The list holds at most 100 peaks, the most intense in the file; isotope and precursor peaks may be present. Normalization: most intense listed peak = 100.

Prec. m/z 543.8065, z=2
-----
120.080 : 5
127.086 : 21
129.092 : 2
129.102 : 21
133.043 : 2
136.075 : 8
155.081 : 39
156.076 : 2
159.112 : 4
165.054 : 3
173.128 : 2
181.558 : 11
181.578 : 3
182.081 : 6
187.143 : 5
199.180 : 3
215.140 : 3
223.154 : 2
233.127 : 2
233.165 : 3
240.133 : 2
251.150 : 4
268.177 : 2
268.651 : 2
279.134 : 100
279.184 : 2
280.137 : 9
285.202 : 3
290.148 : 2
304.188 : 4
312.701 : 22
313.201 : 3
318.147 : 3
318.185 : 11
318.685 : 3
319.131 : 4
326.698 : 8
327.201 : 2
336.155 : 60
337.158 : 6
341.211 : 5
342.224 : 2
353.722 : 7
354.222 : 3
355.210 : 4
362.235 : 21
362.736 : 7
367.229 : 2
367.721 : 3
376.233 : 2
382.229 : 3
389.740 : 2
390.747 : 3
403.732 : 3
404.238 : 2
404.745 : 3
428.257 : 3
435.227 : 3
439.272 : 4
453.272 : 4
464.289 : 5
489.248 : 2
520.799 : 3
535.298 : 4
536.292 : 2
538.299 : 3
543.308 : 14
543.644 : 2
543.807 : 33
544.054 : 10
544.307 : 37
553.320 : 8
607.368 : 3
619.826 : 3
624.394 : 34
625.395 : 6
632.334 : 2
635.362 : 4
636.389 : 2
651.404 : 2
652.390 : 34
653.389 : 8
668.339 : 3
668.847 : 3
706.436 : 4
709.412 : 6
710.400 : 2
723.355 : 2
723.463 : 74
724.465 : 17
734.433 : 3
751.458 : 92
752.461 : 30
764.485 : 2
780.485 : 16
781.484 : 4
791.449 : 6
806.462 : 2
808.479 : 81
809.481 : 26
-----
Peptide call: RKGPNVVGPY
Conf.: 99%
Modified residues: none
Elemental formula: C49H79N15O13
Calculated mass: 1085.5982 Da
Explained intensity: 76%
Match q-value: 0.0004
Protein match: NADH-ubiquinone oxidoreductase chain 1 (MT-ND1, P03886)
Protein's organism: Homo sapiens
Precursor neutral mass: 1085.598 Da
Labelled peaks: 182.081 y1 | 279.134 y2 | 336.155 y3 | 435.227 y4 | 285.202 b2 | 342.224 b3 | 553.320 b5 | 652.390 b6 | 326.698 b6 2+ | 751.458 b7 | 376.233 b7 2+ | 808.479 b8 | 404.745 b8 2+ | 453.272 b9 2+ | 318.147 y3-H2O | 268.177 b2-NH3 | 536.292 b5-NH3 | 268.651 b5-NH3 2+ | 635.362 b6-NH3 | 318.185 b6-NH3 2+ | 734.433 b7-NH3 | 367.229 b7-H2O 2+ | 367.721 b7-NH3 2+ | 791.449 b8-NH3 | 624.394 a6 | 723.463 a7 | 780.485 a8 | 535.298 prec-NH3 2+ | 543.807 prec 2+ | 127.086 int. GP-CO | 155.081 int. GP | 136.075 Imm-Y | 280.137 y2 isotope | 318.685 b6-NH3 2+ isotope | 327.201 b6 2+ isotope | 337.158 y3 isotope | 544.307 prec 2+ isotope | 625.395 a6 isotope | 653.389 b6 isotope | 724.465 a7 isotope | 752.461 b7 isotope | 781.484 a8 isotope | 809.481 b8 isotope

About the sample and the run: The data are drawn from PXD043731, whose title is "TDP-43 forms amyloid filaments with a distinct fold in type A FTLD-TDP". Sample source (organism): Homo sapiens. enzyme=chymotrypsin. The peptide ions were fragmented by HCD; the mass spectrometer was Orbitrap Eclipse.